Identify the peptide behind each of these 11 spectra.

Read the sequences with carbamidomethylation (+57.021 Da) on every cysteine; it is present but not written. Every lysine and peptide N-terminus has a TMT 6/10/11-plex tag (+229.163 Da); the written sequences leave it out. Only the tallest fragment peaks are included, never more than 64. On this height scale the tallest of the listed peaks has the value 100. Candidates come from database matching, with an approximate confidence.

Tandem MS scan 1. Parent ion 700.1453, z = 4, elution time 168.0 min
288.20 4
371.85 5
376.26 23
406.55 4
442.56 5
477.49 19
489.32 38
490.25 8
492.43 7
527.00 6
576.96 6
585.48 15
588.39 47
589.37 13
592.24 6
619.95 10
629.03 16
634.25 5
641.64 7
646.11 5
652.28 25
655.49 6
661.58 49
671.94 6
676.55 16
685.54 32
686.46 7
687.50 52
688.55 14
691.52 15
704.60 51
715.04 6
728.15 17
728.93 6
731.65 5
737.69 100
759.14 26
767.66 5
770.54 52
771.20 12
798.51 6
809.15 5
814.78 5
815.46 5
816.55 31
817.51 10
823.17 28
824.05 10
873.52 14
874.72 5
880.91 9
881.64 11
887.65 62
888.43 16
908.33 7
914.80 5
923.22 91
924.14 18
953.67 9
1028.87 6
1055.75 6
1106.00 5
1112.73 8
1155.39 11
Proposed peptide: QRVEAAVGESLFQEAHEVVLK 0.99
Precursor error: -0.7 ppm | Bonds covered: 14 of 20 | Taxon: Rattus norvegicus
Fragment annotation:
* 376.26 = y1
* 489.32 = y2
* 588.39 = y3
* 687.50 = y4
* 816.55 = y5
* 953.67 = y6
* 477.49 = y6^2+
* 715.04 = y10^2+
* 815.46 = y12^2+
* 371.85 = b4^2+
* 492.43 = b7^2+
* 629.03 = b10^2+
* 685.54 = b11^2+
* 759.14 = b12^2+
* 823.17 = b13^2+
* 887.65 = b14^2+
* 923.22 = b15^2+
* 661.58 = b16^3+
* 704.60 = b17^3+
* 737.69 = b18^3+
* 1155.39 = b19^2+
* 770.54 = b19^3+
* 798.51 = y5-18
* 619.95 = b10-18^2+
* 676.55 = b11-18^2+
* 585.48 = b9^2+ or a3
* 490.25 = y2 13C
* 589.37 = y3 13C
* 688.55 = y4 13C
* 817.51 = y5 13C

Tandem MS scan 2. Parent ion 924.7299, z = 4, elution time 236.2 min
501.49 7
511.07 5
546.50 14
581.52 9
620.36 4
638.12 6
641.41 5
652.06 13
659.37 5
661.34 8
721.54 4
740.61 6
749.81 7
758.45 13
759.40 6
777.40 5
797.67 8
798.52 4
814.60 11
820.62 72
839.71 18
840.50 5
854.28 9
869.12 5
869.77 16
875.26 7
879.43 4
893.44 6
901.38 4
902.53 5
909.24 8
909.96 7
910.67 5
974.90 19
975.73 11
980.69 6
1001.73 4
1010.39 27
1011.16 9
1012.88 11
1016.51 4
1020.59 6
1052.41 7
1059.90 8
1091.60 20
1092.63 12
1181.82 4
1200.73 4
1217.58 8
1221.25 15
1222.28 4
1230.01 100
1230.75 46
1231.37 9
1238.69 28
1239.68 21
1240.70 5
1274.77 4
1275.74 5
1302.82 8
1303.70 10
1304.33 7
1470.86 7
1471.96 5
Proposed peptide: DGVGTVFDAFPDQVAIQLNDTHPALAIPELM[Oxidation]R 0.90
Precursor error: +1.0 ppm | Bonds covered: 11 of 31 | Taxon: Rattus norvegicus
Fragment annotation:
* 661.34 = y5
* 854.28 = y15^2+
* 974.90 = y17^2+
* 1010.39 = y18^2+
* 1230.01 = y22^2+
* 501.49 = b3
* 659.37 = b5
* 758.45 = b6
* 1020.59 = b8
* 1091.60 = b9
* 1238.69 = b10
* 839.71 = b14^2+
* 1217.58 = b21^2+
* 909.24 = y16-18^2+
* 641.41 = b5-18
* 546.50 = b9^2+ or y4-18
* 759.40 = b6 13C
* 1092.63 = b9 13C
* 1239.68 = b10 13C

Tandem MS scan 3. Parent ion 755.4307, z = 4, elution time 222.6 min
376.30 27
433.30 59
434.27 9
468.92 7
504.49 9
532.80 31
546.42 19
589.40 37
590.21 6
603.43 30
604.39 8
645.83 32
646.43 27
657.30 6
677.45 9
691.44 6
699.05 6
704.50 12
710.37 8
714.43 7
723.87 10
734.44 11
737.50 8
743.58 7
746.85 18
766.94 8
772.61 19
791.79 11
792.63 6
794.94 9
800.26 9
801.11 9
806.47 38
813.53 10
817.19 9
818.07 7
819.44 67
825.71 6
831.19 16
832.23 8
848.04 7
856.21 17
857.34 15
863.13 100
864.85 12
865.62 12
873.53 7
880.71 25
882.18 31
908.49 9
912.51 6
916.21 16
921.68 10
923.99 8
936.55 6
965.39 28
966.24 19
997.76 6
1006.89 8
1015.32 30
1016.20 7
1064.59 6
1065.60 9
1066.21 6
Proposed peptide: SGQSYLAAGLLQNQVAVVTGGATGIGK 0.99
Precursor error: +0.7 ppm | Bonds covered: 15 of 26 | Taxon: Rattus norvegicus
Fragment annotation:
* 376.30 = y1
* 433.30 = y2
* 546.42 = y3
* 603.43 = y4
* 704.50 = y5
* 921.68 = y17^2+
* 589.40 = b4
* 936.55 = b7
* 1064.59 = b9
* 532.80 = b9^2+
* 766.94 = b13^2+
* 831.19 = b14^2+
* 880.71 = b15^2+
* 916.21 = b16^2+
* 1015.32 = b18^2+
* 1065.60 = b19^2+
* 856.21 = y16-18^2+
* 997.76 = y19-18^2+
* 734.44 = b5-18
* 908.49 = a7
* 434.27 = y2 13C
* 590.21 = b4 13C
* 604.39 = y4 13C

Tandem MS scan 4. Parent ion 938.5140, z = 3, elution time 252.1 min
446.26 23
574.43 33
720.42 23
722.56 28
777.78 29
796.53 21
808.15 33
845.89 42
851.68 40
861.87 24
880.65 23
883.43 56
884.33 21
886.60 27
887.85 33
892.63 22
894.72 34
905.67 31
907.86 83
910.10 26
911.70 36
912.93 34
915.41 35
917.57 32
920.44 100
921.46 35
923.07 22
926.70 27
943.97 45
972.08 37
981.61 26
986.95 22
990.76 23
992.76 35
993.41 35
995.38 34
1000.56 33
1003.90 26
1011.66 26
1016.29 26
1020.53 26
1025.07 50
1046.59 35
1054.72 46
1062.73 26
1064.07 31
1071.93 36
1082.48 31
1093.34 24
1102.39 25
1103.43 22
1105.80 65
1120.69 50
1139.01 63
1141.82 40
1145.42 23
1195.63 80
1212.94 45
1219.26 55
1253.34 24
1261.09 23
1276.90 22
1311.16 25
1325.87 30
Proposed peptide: VLVLDEATAAIDLETDDLIQGTIR 0.90
Precursor error: -2.5 ppm | Bonds covered: 10 of 23 | Taxon: Rattus norvegicus
Fragment annotation:
* 446.26 = y4
* 574.43 = y5
* 915.41 = y8
* 923.07 = y17^2+
* 1141.82 = b9
* 1212.94 = b10
* 1325.87 = b11
* 777.78 = b13^2+
* 892.63 = b15^2+
* 1064.07 = b18^2+
* 1120.69 = b19^2+
* 880.65 = b6-18

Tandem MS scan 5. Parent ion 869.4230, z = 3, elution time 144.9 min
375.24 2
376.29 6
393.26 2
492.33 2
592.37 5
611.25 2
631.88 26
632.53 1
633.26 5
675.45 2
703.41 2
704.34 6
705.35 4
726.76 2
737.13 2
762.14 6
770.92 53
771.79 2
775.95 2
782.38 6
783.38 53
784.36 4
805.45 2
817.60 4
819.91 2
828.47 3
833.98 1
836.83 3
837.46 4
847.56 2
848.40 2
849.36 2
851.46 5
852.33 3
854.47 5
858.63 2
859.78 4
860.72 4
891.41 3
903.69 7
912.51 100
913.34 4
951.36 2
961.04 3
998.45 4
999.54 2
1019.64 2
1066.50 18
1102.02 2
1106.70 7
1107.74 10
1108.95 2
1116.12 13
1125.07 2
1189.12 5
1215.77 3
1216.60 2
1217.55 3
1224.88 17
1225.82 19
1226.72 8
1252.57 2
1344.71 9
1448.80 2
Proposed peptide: YSMGDAPDYDRSQWLSEK 0.99
Precursor error: -2.0 ppm | Bonds covered: 12 of 17
Fragment annotation:
* 376.29 = y1
* 592.37 = y3
* 891.41 = y5
* 1019.64 = y6
* 1106.70 = y7
* 631.88 = y8^2+
* 770.92 = y10^2+
* 828.47 = y11^2+
* 912.51 = y13^2+
* 998.45 = y15^2+
* 1107.74 = y17^2+
* 393.26 = b1
* 783.38 = b5
* 854.47 = b6
* 1066.50 = b8
* 1344.71 = b10
* 858.63 = b13^2+
* 1116.12 = b17^2+
* 961.04 = y14-18^2+
* 784.36 = b5 13C

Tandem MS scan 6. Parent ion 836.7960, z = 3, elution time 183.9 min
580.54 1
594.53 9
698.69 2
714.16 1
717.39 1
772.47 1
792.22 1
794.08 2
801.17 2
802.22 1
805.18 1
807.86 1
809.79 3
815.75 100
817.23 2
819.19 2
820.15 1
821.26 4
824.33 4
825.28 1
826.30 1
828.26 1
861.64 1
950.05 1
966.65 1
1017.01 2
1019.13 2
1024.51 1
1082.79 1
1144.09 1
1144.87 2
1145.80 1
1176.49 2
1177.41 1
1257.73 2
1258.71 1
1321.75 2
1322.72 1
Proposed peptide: DMAGLLKPAACTM[Oxidation]LVSSLR 0.90
Precursor error: -0.7 ppm | Bonds covered: 2 of 18 | Taxon: Rattus norvegicus
Fragment annotation:
* 821.26 = y7
* 1321.75 = y12
* 594.53 = b7^2+
* 1322.72 = y12 13C

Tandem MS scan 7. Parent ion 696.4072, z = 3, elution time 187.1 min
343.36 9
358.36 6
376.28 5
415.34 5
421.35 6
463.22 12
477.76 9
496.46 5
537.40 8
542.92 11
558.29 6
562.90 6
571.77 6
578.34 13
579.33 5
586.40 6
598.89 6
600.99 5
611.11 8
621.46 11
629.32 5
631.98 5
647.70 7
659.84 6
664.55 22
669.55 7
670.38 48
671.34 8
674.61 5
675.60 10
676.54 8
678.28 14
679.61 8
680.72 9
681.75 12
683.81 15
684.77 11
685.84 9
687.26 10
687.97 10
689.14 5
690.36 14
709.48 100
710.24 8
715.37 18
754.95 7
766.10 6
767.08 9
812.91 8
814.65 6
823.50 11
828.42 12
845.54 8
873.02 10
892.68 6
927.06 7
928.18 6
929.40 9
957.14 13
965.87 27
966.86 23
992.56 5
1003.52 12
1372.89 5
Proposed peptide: GTAVLTSLTSVLHDSK 0.90
Precursor error: -2.0 ppm | Bonds covered: 6 of 15 | Taxon: Rattus norvegicus
Fragment annotation:
* 376.28 = y1
* 463.22 = y2
* 578.34 = y3
* 715.37 = y4
* 828.42 = y5
* 537.40 = b9^2+
* 1372.89 = b12
* 687.26 = b12^2+
* 812.91 = b14^2+
* 477.76 = b8-18^2+
* 571.77 = b10-18^2+
* 621.46 = b11-18^2+
* 690.36 = parent-18^3+
* 579.33 = y3 13C

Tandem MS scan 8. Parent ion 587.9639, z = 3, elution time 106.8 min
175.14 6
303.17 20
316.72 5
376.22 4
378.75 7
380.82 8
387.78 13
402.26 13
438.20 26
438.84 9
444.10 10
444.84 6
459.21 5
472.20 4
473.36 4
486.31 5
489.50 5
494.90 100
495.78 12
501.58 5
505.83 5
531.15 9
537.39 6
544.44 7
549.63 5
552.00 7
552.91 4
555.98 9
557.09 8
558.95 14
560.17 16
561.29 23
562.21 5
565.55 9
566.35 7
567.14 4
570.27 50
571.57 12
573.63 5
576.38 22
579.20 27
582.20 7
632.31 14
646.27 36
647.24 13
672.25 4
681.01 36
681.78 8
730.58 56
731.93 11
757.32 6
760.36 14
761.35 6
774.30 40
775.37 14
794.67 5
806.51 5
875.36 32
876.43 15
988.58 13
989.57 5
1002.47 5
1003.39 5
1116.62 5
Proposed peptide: TTEAQDLQDEVQR 0.99
Precursor error: -2.5 ppm | Bonds covered: 10 of 12 | Taxon: Rattus norvegicus
Fragment annotation:
* 175.14 = y1
* 303.17 = y2
* 402.26 = y3
* 531.15 = y4
* 646.27 = y5
* 774.30 = y6
* 387.78 = y6^2+
* 444.10 = y7^2+
* 1002.47 = y8
* 565.55 = y9^2+
* 561.29 = b3
* 632.31 = b4
* 760.36 = b5
* 380.82 = b5^2+
* 875.36 = b6
* 438.20 = b6^2+
* 988.58 = b7
* 494.90 = b7^2+
* 1116.62 = b8
* 558.95 = b8^2+
* 681.01 = b10^2+
* 730.58 = b11^2+
* 757.32 = y6-17
* 378.75 = y6-18^2+
* 562.21 = b3 13C
* 647.24 = y5 13C
* 761.35 = b5 13C
* 775.37 = y6 13C
* 876.43 = b6 13C
* 989.57 = b7 13C

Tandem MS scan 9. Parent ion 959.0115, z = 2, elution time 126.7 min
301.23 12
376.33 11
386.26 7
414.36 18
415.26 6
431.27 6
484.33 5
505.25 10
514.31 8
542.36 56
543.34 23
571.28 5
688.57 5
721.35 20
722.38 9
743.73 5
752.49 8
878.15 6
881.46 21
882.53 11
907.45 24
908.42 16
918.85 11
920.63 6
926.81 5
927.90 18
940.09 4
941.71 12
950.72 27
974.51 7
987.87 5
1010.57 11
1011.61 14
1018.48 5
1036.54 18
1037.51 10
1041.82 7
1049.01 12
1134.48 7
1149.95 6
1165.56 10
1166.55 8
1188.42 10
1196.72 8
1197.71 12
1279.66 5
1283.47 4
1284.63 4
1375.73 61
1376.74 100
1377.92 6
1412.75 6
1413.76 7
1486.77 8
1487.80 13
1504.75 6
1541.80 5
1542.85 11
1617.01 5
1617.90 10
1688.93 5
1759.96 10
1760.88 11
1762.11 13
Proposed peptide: ALQPLEEGESEEK 0.99
Precursor error: -3.1 ppm | Bonds covered: 9 of 12 | Taxon: Rattus norvegicus
Fragment annotation:
* 376.33 = y1
* 505.25 = y2
* 721.35 = y4
* 907.45 = y6
* 1036.54 = y7
* 1165.56 = y8
* 1375.73 = y10
* 688.57 = y10^2+
* 301.23 = b1
* 414.36 = b2
* 542.36 = b3
* 752.49 = b5
* 881.46 = b6
* 1010.57 = b7
* 1196.72 = b9
* 1412.75 = b11
* 1541.80 = b12
* 1018.48 = y7-18
* 1486.77 = y11-17
* 386.26 = a2
* 514.31 = a3
* 415.26 = b2 13C
* 543.34 = b3 13C
* 722.38 = y4 13C
* 882.53 = b6 13C
* 908.42 = y6 13C
* 1037.51 = y7 13C
* 1166.55 = y8 13C

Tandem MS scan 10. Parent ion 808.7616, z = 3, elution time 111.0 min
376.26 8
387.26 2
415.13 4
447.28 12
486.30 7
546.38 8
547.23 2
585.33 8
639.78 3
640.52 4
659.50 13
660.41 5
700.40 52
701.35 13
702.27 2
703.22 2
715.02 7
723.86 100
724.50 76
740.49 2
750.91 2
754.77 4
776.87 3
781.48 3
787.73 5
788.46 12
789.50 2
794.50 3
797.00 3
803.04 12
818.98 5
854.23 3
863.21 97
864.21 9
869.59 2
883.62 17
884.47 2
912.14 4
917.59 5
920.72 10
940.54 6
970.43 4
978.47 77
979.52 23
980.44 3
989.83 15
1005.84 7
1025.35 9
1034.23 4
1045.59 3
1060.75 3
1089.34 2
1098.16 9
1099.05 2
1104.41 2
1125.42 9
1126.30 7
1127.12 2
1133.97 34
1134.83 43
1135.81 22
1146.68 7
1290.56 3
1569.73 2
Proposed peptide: GQAVDYDGSRTQEEIVAK 0.99
Precursor error: -2.8 ppm | Bonds covered: 14 of 17 | Taxon: Rattus norvegicus
Fragment annotation:
* 376.26 = y1
* 447.28 = y2
* 546.38 = y3
* 659.50 = y4
* 788.46 = y5
* 917.59 = y6
* 1045.59 = y7
* 1146.68 = y8
* 723.86 = y11^2+
* 781.48 = y12^2+
* 863.21 = y13^2+
* 920.72 = y14^2+
* 415.13 = b2
* 486.30 = b3
* 585.33 = b4
* 700.40 = b5
* 978.47 = b7
* 639.78 = b10^2+
* 818.98 = b13^2+
* 883.62 = b14^2+
* 989.83 = b16^2+
* 1025.35 = b17^2+
* 387.26 = a2
* 803.04 = parent-18^3+
* 547.23 = y3 13C
* 660.41 = y4 13C
* 701.35 = b5 13C
* 789.50 = y5 13C
* 979.52 = b7 13C

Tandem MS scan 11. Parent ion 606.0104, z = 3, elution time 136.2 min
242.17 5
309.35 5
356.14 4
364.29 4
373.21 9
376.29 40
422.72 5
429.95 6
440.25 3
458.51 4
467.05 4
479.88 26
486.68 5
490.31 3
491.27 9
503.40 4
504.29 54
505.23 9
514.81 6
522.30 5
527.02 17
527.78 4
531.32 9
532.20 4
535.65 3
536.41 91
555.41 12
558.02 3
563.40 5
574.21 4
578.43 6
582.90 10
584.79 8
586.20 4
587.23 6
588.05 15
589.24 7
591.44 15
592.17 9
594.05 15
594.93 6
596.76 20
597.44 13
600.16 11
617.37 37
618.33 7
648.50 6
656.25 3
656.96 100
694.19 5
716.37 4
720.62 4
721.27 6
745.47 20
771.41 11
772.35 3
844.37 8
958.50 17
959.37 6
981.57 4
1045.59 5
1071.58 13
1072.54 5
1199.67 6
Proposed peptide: DLEEQNLQLQK 0.99
Precursor error: -2.8 ppm | Bonds covered: 8 of 10
Fragment annotation:
* 376.29 = y1
* 504.29 = y2
* 617.37 = y3
* 309.35 = y3^2+
* 745.47 = y4
* 373.21 = y4^2+
* 429.95 = y5^2+
* 587.23 = b3
* 716.37 = b4
* 844.37 = b5
* 422.72 = b5^2+
* 958.50 = b6
* 479.88 = b6^2+
* 1071.58 = b7
* 536.41 = b7^2+
* 1199.67 = b8
* 656.96 = b9^2+
* 440.25 = b2-18
* 591.44 = b8-18^2+
* 505.23 = y2 13C
* 618.33 = y3 13C
* 959.37 = b6 13C
* 1072.54 = b7 13C

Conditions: Species sampled: Rattus norvegicus. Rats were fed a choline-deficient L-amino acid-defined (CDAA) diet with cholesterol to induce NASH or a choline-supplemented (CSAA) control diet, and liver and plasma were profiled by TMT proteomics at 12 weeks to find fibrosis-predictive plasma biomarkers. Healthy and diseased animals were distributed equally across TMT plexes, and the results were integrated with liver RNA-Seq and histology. The sample: strain: Han Wistar (RjHan:WI); time: 12 weeks on diet; diet: CDAA and CSAA animals mixed in one TMT plex. Peptides were generated by digestion with trypsin. The peptide ions were fragmented by CID; the mass spectrometer was Orbitrap Fusion Lumos. MS2 resolution: low (0.5 m/z tolerance).